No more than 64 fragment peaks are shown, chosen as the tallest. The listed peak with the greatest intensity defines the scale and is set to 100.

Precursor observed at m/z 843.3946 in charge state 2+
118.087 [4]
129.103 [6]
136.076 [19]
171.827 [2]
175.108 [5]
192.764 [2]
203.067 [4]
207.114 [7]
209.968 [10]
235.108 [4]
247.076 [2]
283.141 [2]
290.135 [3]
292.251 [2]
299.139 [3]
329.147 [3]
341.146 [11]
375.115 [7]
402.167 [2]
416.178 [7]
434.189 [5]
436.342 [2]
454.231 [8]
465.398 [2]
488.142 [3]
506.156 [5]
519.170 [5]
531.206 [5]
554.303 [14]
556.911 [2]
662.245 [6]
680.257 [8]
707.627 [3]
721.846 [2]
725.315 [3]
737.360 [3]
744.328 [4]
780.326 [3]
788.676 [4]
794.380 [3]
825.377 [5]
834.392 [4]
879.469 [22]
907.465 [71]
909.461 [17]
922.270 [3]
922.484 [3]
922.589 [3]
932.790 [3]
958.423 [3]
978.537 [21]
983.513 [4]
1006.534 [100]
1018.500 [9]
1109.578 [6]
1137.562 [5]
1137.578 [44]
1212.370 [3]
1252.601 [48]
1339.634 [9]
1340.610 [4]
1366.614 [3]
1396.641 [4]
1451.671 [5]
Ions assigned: 118.087 [y1 +V], 175.108 [y2 +G], 290.135 [y3 +D], 434.189 [y5 +SG], 680.257 [y7 +MD], 1451.671 [y15], 235.108 [b2 +YA], 737.360 [b7], 794.380 [b8 +G], 907.465 [b9 +I], 1006.534 [b10 +V], 1137.578 [b11 +M], 1252.601 [b12 +D], 1339.634 [b13 +S], 329.147 [y4-H2O], 416.178 [y5-H2O], 531.206 [y6-H2O], 662.245 [y7-H2O], 207.114 [a2], 879.469 [a9], 978.537 [a10], 1109.578 [a11], 834.392 [parent-H2O++], 203.067 [int. DS], 247.076 [int. MD], 375.115 [int. DSGD], 136.076 [imm(Y)]
Potential peptides:
1. YASGRTTGIVMDSGDGV 0.99
Monoisotopic mass: 1684.7726 Da
Error: +1.2 ppm
Explained intensity: 72%
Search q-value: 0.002
Stretches of unproven order: Y1-A2, S3-T7

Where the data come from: The sample was obtained from Homo sapiens. Sample details: material: lung tumor tissue; clinical group: non-small cell lung carcinoma; extract: MHC class I immunoprecipitation (W6/32), eluted peptides. Prep note: protease digestion skipped. Instrument used: orbitrap.